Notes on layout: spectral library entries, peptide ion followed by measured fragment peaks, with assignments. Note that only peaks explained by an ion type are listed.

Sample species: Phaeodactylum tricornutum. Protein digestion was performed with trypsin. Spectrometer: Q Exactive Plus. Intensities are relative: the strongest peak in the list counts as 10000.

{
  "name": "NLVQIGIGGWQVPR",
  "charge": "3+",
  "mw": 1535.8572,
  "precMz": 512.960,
  "msms": [[143.117,1885,"int(IG-CO)"],[159.091,8745,"W immonium"],[169.133,440,"int(VP-CO)"],[171.112,468,"int(IG)"],[175.118,2883,"y1+"],[197.127,724,"int(VP)"],[200.139,7974,"a2+"],[211.106,903,"b2-NH3+"],[214.154,977,"int(QI-CO)"],[216.113,944,"int(GW-CO)"],[228.133,7490,"b2+"],[242.149,711,"int(QI)"],[244.107,1182,"int(GW)"],[255.144,2893,"y2-NH3+"],[272.170,5801,"y2+"],[285.154,1089,"int(GIGG)"],[299.170,780,"int(QIG)"],[299.206,430,"a3+"],[301.128,1019,"int(GGW)"],[315.144,673,"int(WQ)"],[327.201,3862,"b3+"],[341.218,804,"int(LVQ)"],[371.239,4702,"y3+"],[372.166,393,"int(GWQ)"],[398.238,1056,"int(VQIG)"],[429.188,785,"int(GGWQ)"],[455.259,1951,"b4+"],[481.284,1309,"y4-H2O+"],[482.271,2295,"y4-NH3+"],[499.297,7886,"y4+"],[608.338,814,"b6-NH3+"],[625.364,1350,"b6+"],[685.375,2216,"y5+"],[742.396,2563,"y6+"],[782.390,421,"y7-NH3+"],[799.417,10000,"y7+"],[912.495,974,"y8+"],[969.522,2269,"y9+"],[1082.609,1095,"y10+"]]
}
Chance of being right: 99%

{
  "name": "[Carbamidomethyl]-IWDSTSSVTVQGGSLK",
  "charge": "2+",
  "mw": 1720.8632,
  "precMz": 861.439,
  "msms": [[129.102,1873,"y1-H2O+"],[130.085,623,"y1-NH3+"],[143.117,10000,"a1+"],[147.112,1157,"y1+"],[159.091,2505,"W immonium"],[171.112,620,"b1+"],[201.122,583,"int(VT)"],[228.133,746,"int(VQ)"],[329.196,4121,"a2+"],[357.189,1326,"b2+"],[461.270,1829,"y5+"],[472.217,2539,"b3+"],[541.236,655,"b4-H2O+"],[559.246,724,"b4+"],[572.303,948,"y6-NH3+"],[589.329,1843,"y6+"],[642.280,778,"b5-H2O+"],[688.398,1013,"y7+"],[789.445,2491,"y8+"],[888.510,783,"y9+"],[975.547,1058,"y10+"],[1062.572,1763,"y11+"],[1163.622,1085,"y12+"],[1250.657,1936,"y13+"],[1365.681,3044,"y14+"],[1551.755,1182,"y15+"]]
}
Chance of being right: 85%

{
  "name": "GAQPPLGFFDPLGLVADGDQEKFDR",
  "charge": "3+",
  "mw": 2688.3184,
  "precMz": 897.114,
  "msms": [[195.113,708,"int(PP)"],[211.143,1453,"int(PL)"],[257.124,1788,"b3+"],[268.165,2848,"int(PLG)"],[290.146,686,"y2+"],[308.196,1633,"int(PPL)"],[354.177,806,"b4+"],[365.217,834,"int(PPLG)"],[381.250,837,"int(PLGL)"],[415.233,696,"int(PLGF)"],[437.214,1634,"y3+"],[497.733,2148,"y8++"],[512.290,1132,"int(PPLGF)"],[555.244,1076,"y9++"],[565.310,1782,"y4+"],[590.764,1811,"y10++"],[640.298,1539,"y11++"],[659.352,1127,"int(PPLGFF)"],[677.332,2894,"y5-NH3+"],[694.351,812,"y5+"],[725.355,820,"y13++"],[805.383,699,"y6-NH3+"],[811.741,2572,"y22+++"],[822.408,3856,"y6+"],[830.423,2500,"y15++"],[887.934,765,"y16++"],[937.440,736,"y7+"],[994.457,6788,"y8+"],[1063.511,734,"y19++"],[1064.020,1169,"y19++ 13C"],[1109.483,4583,"y9+"],[1168.585,1029,"y21++"],[1180.521,10000,"y10+"],[1217.111,3172,"y22++"],[1279.591,4361,"y11+"],[1392.676,1001,"y12+"],[1449.695,2198,"y13+"],[1659.833,5444,"y15+"]]
}
Chance of being right: 99%